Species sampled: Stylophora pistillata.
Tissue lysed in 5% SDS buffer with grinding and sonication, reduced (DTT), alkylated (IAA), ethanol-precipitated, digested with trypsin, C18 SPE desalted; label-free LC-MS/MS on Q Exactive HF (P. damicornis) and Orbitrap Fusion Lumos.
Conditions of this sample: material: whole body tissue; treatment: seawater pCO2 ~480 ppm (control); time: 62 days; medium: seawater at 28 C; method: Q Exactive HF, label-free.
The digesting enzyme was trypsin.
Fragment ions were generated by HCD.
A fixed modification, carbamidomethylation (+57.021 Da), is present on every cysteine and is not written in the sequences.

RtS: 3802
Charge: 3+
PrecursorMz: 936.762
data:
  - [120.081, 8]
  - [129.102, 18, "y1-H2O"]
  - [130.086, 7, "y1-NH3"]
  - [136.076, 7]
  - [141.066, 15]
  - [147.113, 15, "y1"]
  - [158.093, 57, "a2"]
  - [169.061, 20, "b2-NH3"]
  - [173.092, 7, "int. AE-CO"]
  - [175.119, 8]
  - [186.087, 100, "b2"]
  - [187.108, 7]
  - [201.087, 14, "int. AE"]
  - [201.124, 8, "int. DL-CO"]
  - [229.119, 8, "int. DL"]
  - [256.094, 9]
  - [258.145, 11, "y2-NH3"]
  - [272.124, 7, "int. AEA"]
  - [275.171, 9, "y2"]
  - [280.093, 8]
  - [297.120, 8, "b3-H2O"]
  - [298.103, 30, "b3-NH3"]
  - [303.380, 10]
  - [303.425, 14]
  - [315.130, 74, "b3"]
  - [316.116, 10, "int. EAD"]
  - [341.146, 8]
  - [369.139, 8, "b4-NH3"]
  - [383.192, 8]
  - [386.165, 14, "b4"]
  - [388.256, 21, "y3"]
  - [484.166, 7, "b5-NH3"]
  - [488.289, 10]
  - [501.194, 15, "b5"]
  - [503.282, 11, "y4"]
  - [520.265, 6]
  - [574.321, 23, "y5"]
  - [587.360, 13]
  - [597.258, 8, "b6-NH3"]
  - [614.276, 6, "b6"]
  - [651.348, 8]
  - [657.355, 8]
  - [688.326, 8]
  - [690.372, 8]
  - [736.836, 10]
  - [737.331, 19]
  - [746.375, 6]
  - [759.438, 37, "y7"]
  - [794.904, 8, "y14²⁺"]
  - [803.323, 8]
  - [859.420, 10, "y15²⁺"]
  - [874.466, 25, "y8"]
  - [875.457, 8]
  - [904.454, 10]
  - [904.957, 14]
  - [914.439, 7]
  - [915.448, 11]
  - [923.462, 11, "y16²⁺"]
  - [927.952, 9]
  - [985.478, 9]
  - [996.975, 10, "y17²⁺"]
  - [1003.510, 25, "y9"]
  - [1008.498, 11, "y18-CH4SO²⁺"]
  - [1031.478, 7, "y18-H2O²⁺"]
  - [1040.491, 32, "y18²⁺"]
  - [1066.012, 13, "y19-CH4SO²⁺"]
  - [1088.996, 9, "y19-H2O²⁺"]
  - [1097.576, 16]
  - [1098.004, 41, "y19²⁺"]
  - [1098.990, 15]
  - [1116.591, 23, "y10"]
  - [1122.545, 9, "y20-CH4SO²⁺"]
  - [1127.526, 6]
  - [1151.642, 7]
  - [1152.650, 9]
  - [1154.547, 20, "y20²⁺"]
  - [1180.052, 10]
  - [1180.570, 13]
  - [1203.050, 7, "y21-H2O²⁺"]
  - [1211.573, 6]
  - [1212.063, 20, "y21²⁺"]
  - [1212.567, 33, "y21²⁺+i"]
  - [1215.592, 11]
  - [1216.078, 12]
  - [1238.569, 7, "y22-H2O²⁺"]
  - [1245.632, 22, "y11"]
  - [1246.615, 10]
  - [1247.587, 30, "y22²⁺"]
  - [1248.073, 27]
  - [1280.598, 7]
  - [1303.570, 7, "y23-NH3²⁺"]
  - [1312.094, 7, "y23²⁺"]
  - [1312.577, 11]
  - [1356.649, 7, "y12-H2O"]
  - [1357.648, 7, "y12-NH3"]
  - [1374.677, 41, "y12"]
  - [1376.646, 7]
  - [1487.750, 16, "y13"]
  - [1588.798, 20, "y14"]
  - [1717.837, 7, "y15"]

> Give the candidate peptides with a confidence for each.
NAEADLDSM[+15.9949]QETIEELEDGKADLQK
Confidence in the match: 0.99
Next best: none found

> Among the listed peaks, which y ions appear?
y1, y2, y3, y4, y5, y7, y8, y9, y10, y11, y12, y13, y14, y15, y16, y17, y18, y19, y20, y21, y22 and y23.

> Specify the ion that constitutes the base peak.
m/z 186.087 represents b2, namely the first 2 residues (NA), charge 1+.

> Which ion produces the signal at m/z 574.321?
m/z 574.321: y5, the last 5 residues (ADLQK), charge 1+.

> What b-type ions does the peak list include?
b2, b3, b4, b5 and b6.